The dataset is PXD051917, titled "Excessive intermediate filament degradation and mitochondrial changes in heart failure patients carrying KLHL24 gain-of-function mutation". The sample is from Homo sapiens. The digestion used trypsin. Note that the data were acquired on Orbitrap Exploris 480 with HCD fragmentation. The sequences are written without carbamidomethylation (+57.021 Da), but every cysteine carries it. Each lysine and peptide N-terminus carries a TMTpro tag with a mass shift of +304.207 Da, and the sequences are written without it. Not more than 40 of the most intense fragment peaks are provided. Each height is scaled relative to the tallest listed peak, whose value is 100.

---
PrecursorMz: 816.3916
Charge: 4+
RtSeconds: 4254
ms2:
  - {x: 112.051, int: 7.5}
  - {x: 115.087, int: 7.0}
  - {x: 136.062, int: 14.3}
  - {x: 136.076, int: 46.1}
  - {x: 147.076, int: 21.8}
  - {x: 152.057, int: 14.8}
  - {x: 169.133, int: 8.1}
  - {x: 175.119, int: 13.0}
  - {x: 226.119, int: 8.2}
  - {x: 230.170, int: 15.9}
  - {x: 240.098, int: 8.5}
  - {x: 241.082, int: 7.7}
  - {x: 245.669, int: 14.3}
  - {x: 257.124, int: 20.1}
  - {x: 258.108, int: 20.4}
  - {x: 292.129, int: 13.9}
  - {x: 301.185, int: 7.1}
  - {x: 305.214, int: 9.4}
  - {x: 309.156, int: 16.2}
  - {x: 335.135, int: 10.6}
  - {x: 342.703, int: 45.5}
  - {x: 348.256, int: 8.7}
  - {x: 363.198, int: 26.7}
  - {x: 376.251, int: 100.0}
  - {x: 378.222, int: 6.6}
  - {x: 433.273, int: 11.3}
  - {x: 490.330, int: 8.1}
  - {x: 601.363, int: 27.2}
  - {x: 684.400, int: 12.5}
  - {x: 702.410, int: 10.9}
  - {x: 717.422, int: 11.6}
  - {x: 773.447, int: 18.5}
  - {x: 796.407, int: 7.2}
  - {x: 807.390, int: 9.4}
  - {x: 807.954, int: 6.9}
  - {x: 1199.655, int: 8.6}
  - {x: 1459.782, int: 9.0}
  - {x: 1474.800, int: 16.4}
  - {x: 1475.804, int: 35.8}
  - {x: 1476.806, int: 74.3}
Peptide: APQTAPSAQQQRPYGYEQGQYGNYQQ
Confidence: 60%
Runners-up: something unlisted (confidence 40%)
Assigned peaks:
- Imm-Y, 136.076
- y(1), 147.076
- y(2)-H2O, 257.124
- y(2)-NH3, 258.108
- cleaved tag, 305.214
- internal YGN, 335.135
- a(1), 348.256
- b(1), 376.251
- b(3), 601.363
- b(4)-H2O, 684.400
- b(4), 702.410
- b(5), 773.447